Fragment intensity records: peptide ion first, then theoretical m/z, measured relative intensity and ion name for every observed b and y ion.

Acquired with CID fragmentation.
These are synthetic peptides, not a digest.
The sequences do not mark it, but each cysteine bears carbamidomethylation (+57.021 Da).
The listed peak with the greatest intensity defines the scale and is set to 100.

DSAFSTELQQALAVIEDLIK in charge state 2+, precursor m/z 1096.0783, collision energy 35
373.281 3 y3
421.172 4 b4
488.308 12 y4
508.204 3 b5
542.834 1 y10^2
609.251 3 b6
617.350 30 y5
730.435 100 y6
738.294 12 b7
829.503 50 y7
851.378 21 b8
885.996 3 y16^2
900.540 85 y8
959.530 8 y17^2
979.437 12 b9
995.049 3 y18^2
1013.624 49 y9
1038.565 1 y19^2
1084.661 41 y10
1107.495 3 b10
1178.532 29 b11
1212.720 53 y11
1291.616 38 b12
1340.778 54 y12
1362.654 31 b13
1453.862 36 y13
1461.722 63 b14
1574.806 24 b15
1582.905 15 y14
1683.953 10 y15
1703.849 6 b16
1770.985 13 y16
1818.876 2 b17
1918.053 1 y17
1931.960 3 b18
1989.090 1 y18

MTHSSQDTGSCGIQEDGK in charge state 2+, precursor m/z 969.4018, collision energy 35
319.161 3 y3
370.154 9 b3
448.204 11 y4
457.186 2 b4
497.219 6 y9^2
544.218 1 b5
576.253 21 y11^2
576.262 21 y5
625.232 2 b12^2
672.277 12 b6
689.346 5 y6
745.804 2 b14^2
746.368 4 y7
787.304 36 b7
853.358 100 y16^2
867.838 20 b16^2
888.352 6 b8
906.399 31 y8
945.373 6 b9
993.431 20 y9
1032.405 8 b10
1050.452 24 y10
1151.500 45 y11
1192.436 10 b11
1249.457 8 b12
1266.527 26 y12
1362.541 24 b13
1394.585 2 y13
1481.617 26 y14
1490.600 9 b14
1568.649 18 y15
1619.642 3 b15
1705.708 1 y16
1734.669 32 b16

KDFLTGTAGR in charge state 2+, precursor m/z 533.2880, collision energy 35
175.119 2 y1
231.127 1 y5^2
232.140 2 y2
244.129 17 b2
303.168 4 b5^2
303.178 4 y3
338.193 1 y7^2
391.198 11 b3
404.225 6 y4
446.232 1 b9^2
461.247 46 y5
469.241 1 y9^2
504.282 18 b4
562.294 80 y6
605.329 10 b5
662.351 3 b6
675.378 38 y7
763.398 2 b7
822.447 69 y8
834.436 2 b8
891.457 2 b9
937.474 100 y9

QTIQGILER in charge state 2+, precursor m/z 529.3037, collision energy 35
175.119 6 y1
230.114 6 b2
265.668 1 y4^2
304.162 21 y2
343.198 7 b3
358.208 11 y6^2
414.751 7 y7^2
417.246 100 y3
465.274 1 y8^2
471.256 4 b4
587.351 67 y5
641.362 3 b6
715.410 25 y6
754.446 1 b7
828.494 13 y7
883.488 2 b8
929.541 1 y8

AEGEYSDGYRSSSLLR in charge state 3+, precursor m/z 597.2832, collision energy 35
175.119 1 y1
201.087 6 b2
201.147 6 y3^2
258.108 2 b3
288.179 1 y5^2
288.203 1 y2
387.151 4 b4
401.287 2 y3
409.746 2 y7^2
488.319 2 y4
491.277 2 y8^2
519.788 8 y9^2
550.214 20 b5
564.733 10 b10^2
577.302 19 y10^2
608.249 1 b11^2
620.818 14 y11^2
637.246 1 b6
651.765 1 b12^2
662.383 1 y6
695.281 2 b13^2
702.349 23 y12^2
752.273 1 b7
766.871 6 y13^2
795.381 100 y14^2
808.365 2 b15^2
809.295 1 b8
818.484 2 y7
859.903 2 y15^2
972.358 1 b9
981.548 1 y8
1038.569 1 y9

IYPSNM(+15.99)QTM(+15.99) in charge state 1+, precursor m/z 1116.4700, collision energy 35
395.159 1 y3
461.239 1 b4
542.195 2 y4
575.282 1 b5
656.238 3 y5
722.318 2 b6
743.270 1 y6
840.323 100 y7
850.376 3 b7
951.424 5 b8
1003.386 1 y8

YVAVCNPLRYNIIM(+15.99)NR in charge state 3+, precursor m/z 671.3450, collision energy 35
263.139 7 b2
275.144 1 y4^2
289.162 1 y2
331.686 1 y5^2
334.176 5 b3
433.245 2 b4
436.197 3 y3
470.239 1 y7^2
537.282 1 b9^2
548.290 2 y8^2
549.281 17 y4
593.275 1 b5
604.832 1 y9^2
618.813 1 b10^2
653.358 9 y10^2
662.365 10 y5
675.835 1 b11^2
707.318 1 b6
710.380 6 y11^2
732.377 17 b12^2
776.408 1 y6
788.919 3 b13^2
790.395 25 y12^2
804.371 1 b7
839.929 14 y13^2
862.437 1 b14^2
875.448 100 y14^2
917.455 1 b8
919.458 1 b15^2
924.982 3 y15^2
939.472 2 y7
1073.556 1 b9
1095.573 1 y8
1208.657 1 y9
1236.619 1 b10
1350.662 1 b11
1419.753 1 y11
1463.746 1 b12

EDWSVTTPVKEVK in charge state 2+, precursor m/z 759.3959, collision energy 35
245.077 2 b2
246.181 12 y2
350.224 1 y6^2
375.224 3 y3
431.156 6 b3
451.271 1 y8^2
500.806 4 y9^2
503.319 7 y4
518.188 6 b4
544.322 4 y10^2
572.288 3 b10^2
602.387 2 y5
617.257 5 b5
636.809 2 b11^2
637.361 81 y11^2
686.343 3 b12^2
694.875 21 y12^2
699.440 50 y6
718.304 5 b6
800.488 33 y7
819.352 3 b7
901.535 100 y8
916.405 1 b8
1000.604 26 y9
1015.473 1 b9
1087.636 31 y10
1143.568 2 b10
1272.611 32 b11
1273.715 21 y11
1371.679 14 b12
1388.742 1 y12

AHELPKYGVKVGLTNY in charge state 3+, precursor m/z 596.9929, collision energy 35
182.081 9 y1
209.103 14 b2
226.119 3 b4^2
274.645 1 b5^2
296.124 4 y2
338.146 12 b3
397.172 4 y3
420.224 7 b7^2
447.258 4 y8^2
448.735 3 b8^2
451.230 19 b4
475.769 2 y9^2
498.269 12 b9^2
510.256 10 y4
548.283 9 b5
557.301 8 y10^2
562.317 12 b10^2
567.277 14 y5
611.851 4 b11^2
621.348 4 y11^2
640.362 5 b12^2
666.346 38 y6
669.874 15 y12^2
676.378 9 b6
696.904 7 b13^2
726.417 35 y13^2
747.427 20 b14^2
790.938 62 y14^2
794.441 100 y7
804.449 77 b15^2
839.441 5 b7
859.467 1 y15^2
893.509 2 y8
896.462 3 b8
950.531 7 y9
995.531 4 b9
1113.594 4 y10
1123.626 1 b10
1241.689 1 y11

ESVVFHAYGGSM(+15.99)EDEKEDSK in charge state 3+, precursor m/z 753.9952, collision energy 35
217.082 1 b2
234.145 23 y2
303.658 1 y5^2
316.150 3 b3
349.172 3 y3
350.177 1 b6^2
368.180 3 y6^2
415.219 4 b4
425.693 1 y7^2
467.227 1 b8^2
478.214 4 y4
490.214 2 y8^2
524.248 1 b10^2
562.287 3 b5
563.732 4 y9^2
567.764 2 b11^2
606.309 6 y5
607.248 4 y10^2
635.759 4 y11^2
641.282 1 b12^2
664.270 12 y12^2
699.346 5 b6
705.803 4 b13^2
735.352 7 y6
745.801 23 y13^2
763.317 1 b14^2
770.383 4 b7
781.320 24 y14^2
827.838 1 b15^2
849.849 58 y15^2
850.379 58 y7
891.886 8 b16^2
923.383 54 y16^2
933.446 5 b8
956.407 3 b17^2
972.918 42 y17^2
979.421 9 y8
990.468 4 b9
1013.920 100 b18^2
1022.452 7 y18^2
1047.489 2 b10
1057.436 7 b19^2
1065.968 2 y19^2
1126.457 1 y9
1134.521 2 b11
1213.489 1 y10
1270.510 1 y11
1281.557 1 b12
1327.532 1 y12
1410.599 1 b13
1490.595 1 y13
1525.626 2 b14
1561.632 1 y14
1654.669 1 b15

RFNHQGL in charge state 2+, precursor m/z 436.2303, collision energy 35
132.102 2 y1
189.123 2 y2
227.624 1 y4^2
278.143 9 b4^2
284.646 1 y5^2
304.177 2 b2
317.182 11 y3
342.172 100 b5^2
358.180 1 y6^2
370.683 44 b6^2
418.220 24 b3
454.241 4 y4
555.279 73 b4
568.284 2 y5
683.337 4 b5
715.352 1 y6
740.359 2 b6